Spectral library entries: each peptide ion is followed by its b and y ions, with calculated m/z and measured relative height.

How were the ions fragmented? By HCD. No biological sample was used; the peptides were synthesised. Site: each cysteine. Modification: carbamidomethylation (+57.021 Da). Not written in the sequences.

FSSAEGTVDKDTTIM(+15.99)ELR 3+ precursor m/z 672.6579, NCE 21
175.119; 4.0 (y1+)
235.108; 35.8 (b2+)
288.203; 3.8 (y2+)
389.710; 2.5 (y6++)
393.177; 6.2 (b4+)
417.246; 3.3 (y3+)
440.234; 2.9 (y7++)
522.219; 8.5 (b5+)
561.795; 6.5 (y9++)
564.281; 17.5 (y4+)
569.257; 3.9 (b11++)
619.308; 8.0 (y10++)
668.842; 11.4 (y11++)
677.365; 13.6 (y5+)
719.366; 8.0 (y12++)
747.877; 53.8 (y13++)
778.413; 8.7 (y6+)
812.398; 29.4 (y14++)
847.917; 22.5 (y15++)
891.433; 100.0 (y16++)
921.427; 5.1 (b17++)
934.949; 29.5 (y17++)

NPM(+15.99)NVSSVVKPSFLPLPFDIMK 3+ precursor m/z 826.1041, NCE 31
147.113; 19.3 (y1+)
212.103; 16.1 (b2+)
278.153; 11.2 (y2+)
359.138; 18.7 (b3+)
391.237; 7.7 (y3+)
473.181; 8.3 (b4+)
480.765; 5.2 (y8++)
506.264; 6.2 (y4+)
572.250; 17.6 (b5+)
585.303; 5.2 (b11++)
659.282; 5.8 (b6+)
702.883; 14.4 (y12++)
750.385; 54.8 (y6+)
766.931; 19.9 (y13++)
845.382; 7.7 (b8+)
863.470; 8.2 (y7+)
944.451; 16.6 (b9+)
953.031; 26.7 (y17++)
960.522; 100.0 (y8+)
1002.566; 6.9 (y18++)
1059.587; 10.6 (y19++)
1073.606; 16.5 (y9+)
1220.675; 9.3 (y10+)
1307.707; 6.2 (y11+)
1404.760; 50.3 (y12+)

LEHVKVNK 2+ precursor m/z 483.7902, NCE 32
147.113; 19.7 (y1+)
261.156; 12.8 (y2+)
353.716; 20.3 (b6++)
360.224; 11.3 (y3+)
362.727; 100.0 (y6++)
380.193; 28.3 (b3+)
427.248; 17.4 (y7++)
488.319; 16.1 (y4+)
587.388; 15.4 (y5+)
724.446; 23.3 (y6+)
820.468; 7.6 (b7+)

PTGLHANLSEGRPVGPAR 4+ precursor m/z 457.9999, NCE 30
175.119; 22.2 (y1+)
199.108; 24.0 (b2+)
253.640; 34.4 (b5++)
289.158; 10.9 (b6++)
346.180; 27.2 (b7++)
369.213; 11.0 (b4+)
400.230; 15.4 (y4+)
405.241; 37.9 (y8++)
469.762; 19.7 (y9++)
487.595; 44.8 (y14+++)
513.278; 72.2 (y10++)
544.297; 26.8 (y16+++)
569.820; 29.9 (y11++)
577.980; 100.0 (y17+++)
596.352; 21.2 (y6+)
617.320; 10.4 (b12++)
626.841; 46.5 (y12++)
662.360; 62.8 (y13++)
730.889; 15.2 (y14++)

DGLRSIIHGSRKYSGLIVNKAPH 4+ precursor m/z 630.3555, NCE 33
156.077; 100.0 (y1+)
173.056; 0.5 (b2+)
226.634; 0.6 (y4++)
253.130; 39.5 (y2+)
283.656; 3.7 (y5++)
286.140; 0.5 (b3+)
324.167; 8.2 (y3+)
333.190; 6.7 (y6++)
389.732; 3.4 (y7++)
442.241; 0.7 (b4+)
446.274; 0.6 (y8++)
446.754; 2.9 (b8++)
452.262; 5.1 (y4+)
529.273; 1.2 (b5+)
542.974; 5.1 (y15+++)
566.305; 13.4 (y5+)
580.988; 21.4 (b16+++)
588.660; 1.7 (y16+++)
596.831; 1.2 (b11++)
618.683; 15.3 (b17+++)
626.355; 6.3 (y17+++)
642.357; 6.0 (b6+)
651.706; 4.4 (b18+++)
665.373; 12.8 (y6+)
689.720; 1.1 (b19+++)
742.410; 1.4 (b13++)
755.441; 6.2 (b7+)
756.097; 3.6 (b21+++)
788.448; 1.3 (b22+++)
813.957; 4.1 (y15++)
814.437; 5.9 (b15++)
870.979; 15.3 (b16++)
927.521; 5.9 (b17++)
977.055; 2.5 (b18++)
1034.077; 2.1 (b19++)

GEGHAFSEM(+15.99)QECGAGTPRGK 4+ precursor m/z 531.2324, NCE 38
147.113; 6.0 (y1+)
187.071; 10.7 (b2+)
204.134; 5.0 (y2+)
229.148; 10.8 (y4++)
279.672; 3.4 (y5++)
301.820; 1.9 (y9+++)
308.182; 7.2 (y6++)
343.701; 6.1 (y7++)
360.235; 3.5 (y3+)
372.212; 12.8 (y8++)
381.152; 13.3 (b4+)
408.170; 3.5 (b8++)
452.189; 11.3 (b5+)
452.227; 15.3 (y9++)
457.288; 100.0 (y4+)
481.687; 3.2 (b9++)
516.748; 6.5 (y10++)
558.336; 17.0 (y5+)
580.777; 5.4 (y11++)
581.259; 5.4 (y16+++)
599.257; 27.3 (b6+)
615.357; 76.9 (y6+)
654.295; 5.9 (y12++)
686.289; 13.8 (b7+)
686.394; 19.8 (y7+)
743.416; 42.8 (y8+)
815.332; 21.9 (b8+)
903.447; 16.1 (y9+)
962.367; 4.4 (b9+)
1032.489; 6.2 (y10+)

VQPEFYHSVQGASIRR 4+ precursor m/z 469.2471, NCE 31
175.119; 12.8 (y1+)
228.134; 37.8 (b2+)
370.876; 8.2 (y10+++)
394.230; 5.1 (y7++)
425.230; 2.1 (y11+++)
443.764; 6.4 (y8++)
474.253; 12.5 (y12+++)
487.281; 39.0 (y9++)
517.267; 7.5 (y13+++)
549.618; 100.0 (y14+++)
555.810; 67.0 (y10++)
637.342; 50.9 (y11++)
659.395; 4.2 (y6+)
710.876; 80.1 (y12++)
775.397; 52.0 (y13++)
787.453; 1.6 (y7+)